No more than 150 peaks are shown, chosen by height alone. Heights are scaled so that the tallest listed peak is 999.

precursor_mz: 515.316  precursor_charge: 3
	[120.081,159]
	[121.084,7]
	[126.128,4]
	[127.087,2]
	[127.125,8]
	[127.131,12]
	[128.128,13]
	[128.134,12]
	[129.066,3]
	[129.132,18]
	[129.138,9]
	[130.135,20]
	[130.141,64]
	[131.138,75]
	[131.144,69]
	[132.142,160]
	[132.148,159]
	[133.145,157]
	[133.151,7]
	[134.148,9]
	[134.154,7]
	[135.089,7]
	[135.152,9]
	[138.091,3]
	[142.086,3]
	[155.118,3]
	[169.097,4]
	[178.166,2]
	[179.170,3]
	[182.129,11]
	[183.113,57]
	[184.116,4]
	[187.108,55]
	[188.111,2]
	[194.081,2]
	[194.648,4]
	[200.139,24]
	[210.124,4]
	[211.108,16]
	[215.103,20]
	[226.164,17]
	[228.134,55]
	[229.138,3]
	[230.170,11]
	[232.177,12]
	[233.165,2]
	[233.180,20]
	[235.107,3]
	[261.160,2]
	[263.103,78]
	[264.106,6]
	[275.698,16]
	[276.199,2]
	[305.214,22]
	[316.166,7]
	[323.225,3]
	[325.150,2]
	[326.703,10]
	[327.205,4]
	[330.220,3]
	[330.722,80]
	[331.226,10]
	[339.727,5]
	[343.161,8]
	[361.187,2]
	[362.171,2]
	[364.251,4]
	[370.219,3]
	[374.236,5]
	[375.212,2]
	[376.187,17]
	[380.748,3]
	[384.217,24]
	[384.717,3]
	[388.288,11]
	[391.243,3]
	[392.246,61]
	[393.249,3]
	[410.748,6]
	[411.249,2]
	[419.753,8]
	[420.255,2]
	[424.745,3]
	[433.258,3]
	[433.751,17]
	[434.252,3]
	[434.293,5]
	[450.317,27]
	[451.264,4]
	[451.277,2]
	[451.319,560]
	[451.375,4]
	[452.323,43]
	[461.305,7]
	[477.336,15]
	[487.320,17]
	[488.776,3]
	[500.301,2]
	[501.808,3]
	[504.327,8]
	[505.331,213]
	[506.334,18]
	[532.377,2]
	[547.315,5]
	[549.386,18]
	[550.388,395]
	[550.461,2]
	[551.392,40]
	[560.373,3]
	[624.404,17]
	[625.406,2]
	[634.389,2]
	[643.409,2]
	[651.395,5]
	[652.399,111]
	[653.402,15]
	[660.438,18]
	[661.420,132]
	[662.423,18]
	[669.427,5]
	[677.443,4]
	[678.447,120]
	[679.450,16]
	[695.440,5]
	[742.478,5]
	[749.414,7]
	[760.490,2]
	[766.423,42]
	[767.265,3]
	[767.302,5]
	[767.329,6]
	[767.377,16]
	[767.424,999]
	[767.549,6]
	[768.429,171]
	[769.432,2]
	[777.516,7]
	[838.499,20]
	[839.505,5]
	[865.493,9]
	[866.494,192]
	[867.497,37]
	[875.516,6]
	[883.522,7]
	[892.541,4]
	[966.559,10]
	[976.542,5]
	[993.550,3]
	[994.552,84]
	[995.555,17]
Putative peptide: [+304.2071]-SLFDVQVK[+304.2071]
Assignment confidence: confident
Other candidates: none in contention
Modified residues: a TMTpro tag on the N-terminus and a TMTpro tag on K8; Molecular formula: C59[13C]14H120N12[15N]4O19; Theoretical neutral mass: 1542.9267 Da; Intensity explained: 89%; Bond coverage: 7 of 7; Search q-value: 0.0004; Peptide ends: one end was not made by the enzyme
Interpreted peaks: [(120.081, "Imm-F"), (121.084, "Imm-F 13C"), (126.128, "reporter"), (127.125, "reporter"), (127.131, "reporter"), (128.128, "reporter"), (128.134, "reporter"), (129.132, "reporter"), (129.138, "reporter"), (130.135, "reporter"), (130.141, "reporter"), (131.138, "reporter"), (131.144, "reporter"), (132.142, "reporter"), (132.148, "reporter"), (133.145, "reporter"), (133.151, "reporter"), (134.148, "reporter"), (134.154, "reporter"), (135.152, "reporter"), (187.108, "int. DV-CO"), (188.111, "int. DV-CO 13C"), (200.139, "int. VQ-CO"), (215.103, "int. DV"), (226.164, "y(1)++"), (228.134, "int. VQ"), (229.138, "int. VQ 13C"), (233.165, "int. LF-CO"), (235.107, "int. FD-CO"), (261.160, "int. LF"), (263.103, "int. FD"), (264.106, "int. FD 13C"), (275.698, "y(2)++"), (276.199, "y(2)++ 13C"), (305.214, "tag ion"), (327.205, "int. VQV"), (339.727, "y(3)++"), (343.161, "int. DVQ"), (362.171, "int. FDV"), (364.251, "a(1)"), (376.187, "int. LFD"), (380.748, "y(4)-NH3++"), (392.246, "b(1)"), (393.249, "b(1) 13C"), (434.293, "y(1)-NH3"), (451.319, "y(1)"), (452.323, "y(1) 13C"), (477.336, "a(2)"), (487.320, "b(2)-H2O"), (505.331, "b(2)"), (506.334, "b(2) 13C"), (532.377, "y(2)-H2O"), (550.388, "y(2)"), (551.392, "y(2) 13C"), (624.404, "a(3)"), (625.406, "a(3) 13C"), (634.389, "b(3)-H2O"), (652.399, "b(3)"), (653.402, "b(3) 13C"), (660.438, "y(3)-H2O"), (661.420, "y(3)-NH3"), (662.423, "y(3)-NH3 13C"), (678.447, "y(3)"), (679.450, "y(3) 13C"), (749.414, "b(4)-H2O"), (760.490, "y(4)-NH3"), (767.424, "b(4)"), (768.429, "b(4) 13C"), (769.432, "b(4) 13C2"), (777.516, "y(4)"), (838.499, "a(5)"), (839.505, "a(5) 13C"), (866.494, "b(5)"), (867.497, "b(5) 13C"), (875.516, "y(5)-NH3"), (892.541, "y(5)"), (966.559, "a(6)"), (976.542, "b(6)-H2O"), (994.552, "b(6)"), (995.555, "b(6) 13C")]

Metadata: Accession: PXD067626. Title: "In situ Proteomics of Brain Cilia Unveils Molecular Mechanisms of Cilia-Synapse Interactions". organism=Mus musculus. Experimental condition: extract: streptavidin-enriched biotinylated proteins; fraction: fraction 9. Proteins were proteolysed with trypsin. The spectra were recorded with HCD fragmentation.